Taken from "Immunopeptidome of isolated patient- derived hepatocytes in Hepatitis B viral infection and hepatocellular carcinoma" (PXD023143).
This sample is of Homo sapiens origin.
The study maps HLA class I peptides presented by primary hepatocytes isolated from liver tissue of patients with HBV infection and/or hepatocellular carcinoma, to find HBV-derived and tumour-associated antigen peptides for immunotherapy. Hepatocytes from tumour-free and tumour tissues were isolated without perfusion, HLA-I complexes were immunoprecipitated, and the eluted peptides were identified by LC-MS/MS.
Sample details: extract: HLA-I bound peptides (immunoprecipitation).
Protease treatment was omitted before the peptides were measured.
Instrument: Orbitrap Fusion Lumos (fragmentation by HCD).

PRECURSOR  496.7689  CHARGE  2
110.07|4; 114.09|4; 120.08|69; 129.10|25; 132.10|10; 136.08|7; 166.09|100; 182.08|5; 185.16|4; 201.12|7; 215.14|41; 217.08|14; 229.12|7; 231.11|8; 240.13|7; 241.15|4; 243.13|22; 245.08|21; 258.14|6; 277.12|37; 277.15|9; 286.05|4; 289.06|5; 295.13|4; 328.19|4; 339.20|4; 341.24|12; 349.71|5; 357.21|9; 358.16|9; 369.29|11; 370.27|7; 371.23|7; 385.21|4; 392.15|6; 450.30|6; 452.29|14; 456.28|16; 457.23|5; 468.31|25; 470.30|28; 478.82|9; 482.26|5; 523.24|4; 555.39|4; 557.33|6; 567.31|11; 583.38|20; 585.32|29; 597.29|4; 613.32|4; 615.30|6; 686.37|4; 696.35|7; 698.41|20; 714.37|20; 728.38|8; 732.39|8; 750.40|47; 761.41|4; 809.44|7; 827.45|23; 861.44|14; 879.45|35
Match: LEKVLDEF
ID confidence: confident
PTMs: none
Elemental formula: C46H73N9O15
Calculated mass: 991.5226 Da
Share of listed intensity explained: 70%
Bond coverage: 7 of 7
Protein match: Synaptobrevin homolog YKT6 (YKT6, O15498)
Neutral mass: 991.523 Da
Peak labels:
y1	166.09
y2	295.13
y4	523.24
y6	750.40
y7	879.45
b2	243.13
b3	371.23
b4	470.30
b5	583.38
b6	698.41
b6++	349.71
b7	827.45
y2-H2O	277.12
y3-H2O	392.15
y6-H2O	732.39
y7-H2O	861.44
b4-H2O	452.29
b7-H2O	809.44
a2	215.14
a5	555.39
internal-LD-CO	201.12
internal-DE-CO	217.08
internal-LD	229.12
internal-EK-H2O	240.13
internal-DE	245.08
internal-EK	258.14
internal-VLD	328.19
internal-EKV-H2O	339.20
internal-EKV	357.21
internal-LDE	358.16
internal-KVLD	456.28
internal-VLDE	457.23
immonium F	120.08